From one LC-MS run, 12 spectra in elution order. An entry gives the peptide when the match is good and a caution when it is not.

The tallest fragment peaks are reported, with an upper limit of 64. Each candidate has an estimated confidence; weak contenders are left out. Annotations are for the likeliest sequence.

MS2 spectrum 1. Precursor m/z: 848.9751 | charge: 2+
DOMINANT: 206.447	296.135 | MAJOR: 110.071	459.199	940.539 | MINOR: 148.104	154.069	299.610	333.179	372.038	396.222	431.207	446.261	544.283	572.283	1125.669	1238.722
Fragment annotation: 333.179 y3, 446.261 y4, 940.539 y9, 1125.669 y11, 296.135 b3, 459.199 b4, 572.283 b5, 431.207 a4, 396.222 int PVAQ, 110.071 Imm-H
Shortlist:
  TGHYLGKPVAQVIGEK (high, 90%)

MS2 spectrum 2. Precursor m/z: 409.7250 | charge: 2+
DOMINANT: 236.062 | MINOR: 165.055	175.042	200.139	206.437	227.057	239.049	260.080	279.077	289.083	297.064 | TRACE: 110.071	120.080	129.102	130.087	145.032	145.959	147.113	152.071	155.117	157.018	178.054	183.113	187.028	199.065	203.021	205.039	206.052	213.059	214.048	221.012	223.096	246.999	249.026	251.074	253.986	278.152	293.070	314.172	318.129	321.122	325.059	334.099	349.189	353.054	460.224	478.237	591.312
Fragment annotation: 147.113 y1, 278.152 y2, 349.189 y3, 478.237 y4, 591.312 y5, 129.102 y1-18, 130.087 y1-17, 460.224 y4-18, 200.139 a2
Shortlist:
  NLIEAMK (high, 90%)

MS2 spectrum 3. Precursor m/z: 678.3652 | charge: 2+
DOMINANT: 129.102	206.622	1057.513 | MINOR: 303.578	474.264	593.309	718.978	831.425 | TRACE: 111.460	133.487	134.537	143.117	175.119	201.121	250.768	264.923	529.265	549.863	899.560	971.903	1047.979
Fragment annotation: 175.119 y1, 474.264 y4, 831.425 y7, 1057.513 y9, 529.265 y9^2, 593.309 y10^2, 143.117 a2
Shortlist:
  AVKPEELDDALR (high, 90%)

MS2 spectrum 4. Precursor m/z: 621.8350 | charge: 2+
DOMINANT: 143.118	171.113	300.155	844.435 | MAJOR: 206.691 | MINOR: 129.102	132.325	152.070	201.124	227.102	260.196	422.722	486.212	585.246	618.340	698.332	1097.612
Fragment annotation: 260.196 y2, 618.340 y6, 844.435 y8, 422.722 y8^2, 171.113 b2, 300.155 b3, 129.102 y1-18, 143.118 a2, 227.102 int PE, 585.246 int PEGTAE
Shortlist:
  GIEVPEGTAELK (high, 90%)

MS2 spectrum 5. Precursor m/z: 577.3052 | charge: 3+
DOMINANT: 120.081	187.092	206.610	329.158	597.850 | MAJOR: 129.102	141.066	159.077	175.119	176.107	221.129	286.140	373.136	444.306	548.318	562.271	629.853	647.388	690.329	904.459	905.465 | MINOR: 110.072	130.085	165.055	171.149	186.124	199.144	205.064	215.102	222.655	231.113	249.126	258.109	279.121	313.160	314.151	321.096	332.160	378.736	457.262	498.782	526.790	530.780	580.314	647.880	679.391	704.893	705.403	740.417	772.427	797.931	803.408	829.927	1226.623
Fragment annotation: 175.119 y1, 444.306 y3, 222.655 y3^2, 457.262 y8^2, 530.780 y9^2, 580.314 y10^2, 629.853 y11^2, 679.391 y12^2, 772.427 y14^2, 829.927 y15^2, 258.109 b3, 373.136 b4, 498.782 y9-64^2, 548.318 y10-64^2, 597.850 y11-64^2, 647.388 y12-64^2, 740.417 y14-64^2, 797.931 y15-64^2, 159.077 a2, 286.140 int ADV
Shortlist:
  ADADVVVM[Oxidation]GTPVDLRR (very high, 99%)

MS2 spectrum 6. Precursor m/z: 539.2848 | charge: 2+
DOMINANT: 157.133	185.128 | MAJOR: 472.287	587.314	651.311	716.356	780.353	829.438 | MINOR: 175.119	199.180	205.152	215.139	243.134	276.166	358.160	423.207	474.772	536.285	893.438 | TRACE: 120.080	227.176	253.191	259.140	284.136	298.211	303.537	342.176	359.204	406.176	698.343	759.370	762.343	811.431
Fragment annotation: 175.119 y1, 276.166 y2, 536.285 y4, 651.311 y5, 780.353 y6, 893.438 y7, 185.128 b2, 298.211 b3, 259.140 y2-17, 359.204 y3-64, 406.176 y3-17, 472.287 y4-64, 587.314 y5-64, 716.356 y6-64, 762.343 y6-18, 829.438 y7-64, 157.133 a2, 199.180 int LL-28, 215.139 int LE-28, 227.176 int LL, 243.134 int LE, 358.160 int LED
Shortlist:
  ALLEDLM[Oxidation]TR (very high, 99%)

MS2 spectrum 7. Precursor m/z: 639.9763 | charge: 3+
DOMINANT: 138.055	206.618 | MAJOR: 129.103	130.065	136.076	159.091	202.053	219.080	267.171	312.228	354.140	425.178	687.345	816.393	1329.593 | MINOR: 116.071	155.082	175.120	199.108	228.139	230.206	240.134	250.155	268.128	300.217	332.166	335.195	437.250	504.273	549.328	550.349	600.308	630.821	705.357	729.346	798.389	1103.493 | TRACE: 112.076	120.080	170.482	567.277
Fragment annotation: 175.120 y1, 437.250 y3, 600.308 y4, 687.345 y5, 816.393 y6, 1329.593 y10, 729.346 y11^2, 219.080 b2, 332.166 b3, 798.389 y6-18, 155.082 b2-64, 136.076 Imm-Y, 159.091 Imm-W
Shortlist:
  AM[Oxidation]IEKPETWESYYVR (very high, 99%)

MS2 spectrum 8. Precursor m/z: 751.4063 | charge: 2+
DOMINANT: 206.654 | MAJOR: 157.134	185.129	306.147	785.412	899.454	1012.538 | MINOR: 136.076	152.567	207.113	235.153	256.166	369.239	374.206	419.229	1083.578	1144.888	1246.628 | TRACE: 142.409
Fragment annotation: 785.412 y7, 899.454 y8, 1012.538 y9, 1083.578 y10, 1246.628 y11, 185.129 b2, 256.166 b3, 419.229 b4, 157.134 a2, 306.147 int AYA, 136.076 Imm-Y
Shortlist:
  AIAYAINPEEIAAR (high, 90%)

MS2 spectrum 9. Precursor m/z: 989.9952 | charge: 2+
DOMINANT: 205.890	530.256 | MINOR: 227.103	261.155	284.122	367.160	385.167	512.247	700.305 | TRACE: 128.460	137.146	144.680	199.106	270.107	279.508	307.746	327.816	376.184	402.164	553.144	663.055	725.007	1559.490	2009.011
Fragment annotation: 261.155 y3, 376.184 y4, 530.256 y6, 512.247 y6-18, 199.106 int PE-28, 227.103 int PE, 270.107 int PGD, 284.122 int PEG
Shortlist:
  IPEGTYVYNIEGIPGDGGK (low, 60%)

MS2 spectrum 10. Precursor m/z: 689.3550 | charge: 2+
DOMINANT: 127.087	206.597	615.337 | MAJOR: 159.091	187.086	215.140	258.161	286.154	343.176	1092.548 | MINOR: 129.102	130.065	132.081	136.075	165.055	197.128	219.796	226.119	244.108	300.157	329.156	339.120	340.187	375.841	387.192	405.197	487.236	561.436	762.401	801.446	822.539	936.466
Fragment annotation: 405.197 y3, 615.337 y5, 762.401 y6, 936.466 y8, 1092.548 y10, 286.154 b2, 343.176 b3, 129.102 y1-18, 258.161 a2, 244.108 int WG, 340.187 int PIE, 159.091 Imm-W
Shortlist:
  VWGVSSFPIEEK (very high, 99%)

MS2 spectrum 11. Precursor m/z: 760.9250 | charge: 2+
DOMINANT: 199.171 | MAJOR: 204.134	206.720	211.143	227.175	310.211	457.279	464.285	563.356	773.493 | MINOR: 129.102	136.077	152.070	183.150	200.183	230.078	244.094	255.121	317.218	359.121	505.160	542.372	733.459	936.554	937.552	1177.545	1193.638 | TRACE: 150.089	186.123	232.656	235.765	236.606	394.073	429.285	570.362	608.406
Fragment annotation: 204.134 y2, 317.218 y3, 464.285 y4, 563.356 y5, 773.493 y7, 936.554 y8, 227.175 b2, 129.102 y1-18, 186.123 y2-18, 310.211 int PIV, 359.121 int DNE, 457.279 int PIVF, 570.362 int PIVFI, 136.077 Imm-Y
Shortlist:
  ILDNEYPIVFIGK (very high, 99%)

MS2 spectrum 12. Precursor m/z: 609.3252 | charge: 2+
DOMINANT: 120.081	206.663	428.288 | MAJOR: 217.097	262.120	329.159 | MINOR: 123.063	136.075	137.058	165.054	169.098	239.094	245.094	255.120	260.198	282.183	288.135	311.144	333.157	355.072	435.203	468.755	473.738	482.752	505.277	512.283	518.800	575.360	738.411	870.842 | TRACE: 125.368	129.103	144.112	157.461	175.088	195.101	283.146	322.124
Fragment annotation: 260.198 y2, 428.288 y4, 575.360 y5, 262.120 b2, 333.157 b3, 129.103 y1-18, 245.094 b2-17, 169.098 int PA, 282.183 int PAL, 120.081 Imm-F, 136.075 Imm-Y
Shortlist:
  FNAFYFPALK (very high, 99%)

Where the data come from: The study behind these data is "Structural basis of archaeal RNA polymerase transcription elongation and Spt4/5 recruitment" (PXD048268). Taxon: Pyrococcus furiosus. His-tag pulldown on MagneHis beads from lysed cells, acetone precipitation, SDS-PAGE with 23 gel slices, in-gel trypsin digestion, C18 nanoLC, Q Exactive HF DDA Top30; Mascot-merged results per lane. Experimental condition: strain: HisOnly; material: His-tag affinity eluate from cell lysate; genotype: plasmid expressing 6xHis-tag only; treatment: pulldown bait: His-tag only (control); time: 12 hours growth; medium: half-strength SME with yeast extract, peptone, pyruvate; setting: 95 °C, anaerobic. Peptides were generated by digestion with trypsin. The experiment used Q Exactive HF as its mass spectrometer.